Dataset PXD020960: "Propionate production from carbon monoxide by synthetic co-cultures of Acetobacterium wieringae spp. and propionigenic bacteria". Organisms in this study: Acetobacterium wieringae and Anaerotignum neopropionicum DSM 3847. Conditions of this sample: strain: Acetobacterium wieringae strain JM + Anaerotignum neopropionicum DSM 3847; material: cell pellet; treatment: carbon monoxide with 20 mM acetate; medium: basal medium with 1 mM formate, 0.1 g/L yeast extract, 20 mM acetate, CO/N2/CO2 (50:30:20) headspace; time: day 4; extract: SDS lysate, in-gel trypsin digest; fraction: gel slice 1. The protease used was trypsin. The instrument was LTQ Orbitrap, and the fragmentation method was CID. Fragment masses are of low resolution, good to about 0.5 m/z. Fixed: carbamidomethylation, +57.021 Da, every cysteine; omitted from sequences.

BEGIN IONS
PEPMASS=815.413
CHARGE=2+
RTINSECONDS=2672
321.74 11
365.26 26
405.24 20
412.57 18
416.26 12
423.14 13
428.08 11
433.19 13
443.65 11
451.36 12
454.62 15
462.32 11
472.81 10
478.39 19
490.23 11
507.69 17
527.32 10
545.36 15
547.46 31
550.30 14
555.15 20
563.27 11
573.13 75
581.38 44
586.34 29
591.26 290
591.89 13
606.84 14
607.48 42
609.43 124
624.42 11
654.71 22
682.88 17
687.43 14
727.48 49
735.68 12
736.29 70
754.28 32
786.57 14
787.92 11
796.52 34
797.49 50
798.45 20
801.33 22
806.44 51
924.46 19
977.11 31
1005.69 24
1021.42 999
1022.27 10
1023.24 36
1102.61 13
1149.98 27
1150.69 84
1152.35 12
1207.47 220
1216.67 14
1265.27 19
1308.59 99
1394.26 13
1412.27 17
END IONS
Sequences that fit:
1) TGYTGEPLGFELFAK | secure, 99%
Modifications: none
Chemical formula: C77H112N16O23
Backbone bonds with an ion: 7 of 14
Ion assignments:
mz,ion
1021.42,y9
591.26,b6-H2O
1207.47,y11
609.43,b6
1308.59,y12
1150.69,y10
806.44,precursor-H2O^2
727.48,y13-H2O^2
607.48,y5
1023.24,b10
754.28,y6
365.26,y3
654.71,y12^2
801.33,b8-H2O
1022.27,y9 13C